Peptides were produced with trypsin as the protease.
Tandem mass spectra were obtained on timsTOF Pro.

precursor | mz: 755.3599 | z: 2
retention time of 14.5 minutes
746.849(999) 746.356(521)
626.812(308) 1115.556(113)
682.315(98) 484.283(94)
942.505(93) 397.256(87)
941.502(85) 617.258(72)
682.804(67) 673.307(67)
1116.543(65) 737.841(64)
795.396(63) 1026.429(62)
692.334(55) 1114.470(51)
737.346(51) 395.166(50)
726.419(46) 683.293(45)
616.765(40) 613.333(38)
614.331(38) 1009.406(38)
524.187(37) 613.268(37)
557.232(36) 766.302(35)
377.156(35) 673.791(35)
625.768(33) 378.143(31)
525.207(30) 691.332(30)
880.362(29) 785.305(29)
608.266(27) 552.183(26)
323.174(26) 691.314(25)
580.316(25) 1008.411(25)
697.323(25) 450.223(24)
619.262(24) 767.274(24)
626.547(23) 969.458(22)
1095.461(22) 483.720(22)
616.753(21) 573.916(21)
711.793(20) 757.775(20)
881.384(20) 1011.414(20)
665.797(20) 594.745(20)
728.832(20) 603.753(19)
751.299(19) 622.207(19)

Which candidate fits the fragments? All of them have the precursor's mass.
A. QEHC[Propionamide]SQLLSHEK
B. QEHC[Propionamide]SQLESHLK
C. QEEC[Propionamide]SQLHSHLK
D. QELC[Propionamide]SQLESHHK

Candidate B, QEHC[Propionamide]SQLESHLK.

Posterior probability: 0.99
Peak labels:
377.16: b3-H2O
378.14: b3-NH3
395.17: b3
397.26: y3
484.28: y4
552.18: b4-NH3
557.23: b9++
613.33: y5
616.77: b10-H2O++
617.26: b10-NH3++
625.77: b10++
626.81: y10++
673.31: b11-H2O++
673.79: b11-NH3++
682.32: b11++
682.80: y11-NH3++
691.33: y11++
726.42: y6
746.36: prec-H2O++
746.85: prec-NH3++
766.30: b6-H2O
767.27: b6-NH3
880.36: b7-NH3
941.50: y8
942.51: y8 13C
1008.41: b8-H2O
1009.41: b8-NH3
1026.43: b8
1095.46: b9-H2O
1115.56: y9